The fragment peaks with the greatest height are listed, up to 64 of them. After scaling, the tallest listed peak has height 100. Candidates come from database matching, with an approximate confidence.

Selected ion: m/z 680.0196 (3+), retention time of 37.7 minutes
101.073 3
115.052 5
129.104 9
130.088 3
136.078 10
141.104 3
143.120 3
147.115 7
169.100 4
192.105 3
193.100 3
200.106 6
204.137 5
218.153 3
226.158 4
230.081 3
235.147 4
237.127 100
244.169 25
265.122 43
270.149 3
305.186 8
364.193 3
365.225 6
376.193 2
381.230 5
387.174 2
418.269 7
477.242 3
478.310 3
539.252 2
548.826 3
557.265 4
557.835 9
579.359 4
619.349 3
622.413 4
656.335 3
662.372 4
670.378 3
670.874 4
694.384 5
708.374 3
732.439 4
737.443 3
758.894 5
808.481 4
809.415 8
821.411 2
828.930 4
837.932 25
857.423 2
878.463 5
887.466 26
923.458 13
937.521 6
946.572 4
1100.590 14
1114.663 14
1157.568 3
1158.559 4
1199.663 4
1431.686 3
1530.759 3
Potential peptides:
#1 TYVGTTDTVYEADKLHPK	very strong, 99%
Elemental formula: C91H140N22O31 | Mass error: +15.4 ppm | Matched intensity: 64% | Cleavages seen: 14 of 17 | Residues whose order the peaks leave open: T1-Y2, D7-T8, K14-L15
Assigned peaks:
237.13 → a2+
265.12 → b2+
887.47 → y16++
837.93 → y15++
244.17 → y2+
1100.59 → y9+
136.08 → Y immonium
129.10 → y1-H2O+
809.42 → y14++
147.12 → y1+
937.52 → y8+
758.89 → y13++
878.46 → y16-H2O++
381.23 → y3+
828.93 → y15-H2O++
622.41 → y5+
808.48 → y7+
226.16 → y2-H2O+
1199.66 → y10+
364.19 → b3+
708.37 → y12++
737.44 → y6+
130.09 → y1-NH3+

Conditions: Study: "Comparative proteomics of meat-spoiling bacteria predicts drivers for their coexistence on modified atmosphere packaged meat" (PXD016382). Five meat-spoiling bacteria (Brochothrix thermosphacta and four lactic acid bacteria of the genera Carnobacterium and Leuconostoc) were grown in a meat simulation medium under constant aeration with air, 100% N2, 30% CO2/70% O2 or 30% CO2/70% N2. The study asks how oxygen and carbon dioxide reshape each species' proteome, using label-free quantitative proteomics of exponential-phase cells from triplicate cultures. The enzyme used for digestion was trypsin. The measurements used Q Exactive HF-X as the mass spectrometer and HCD for fragmentation.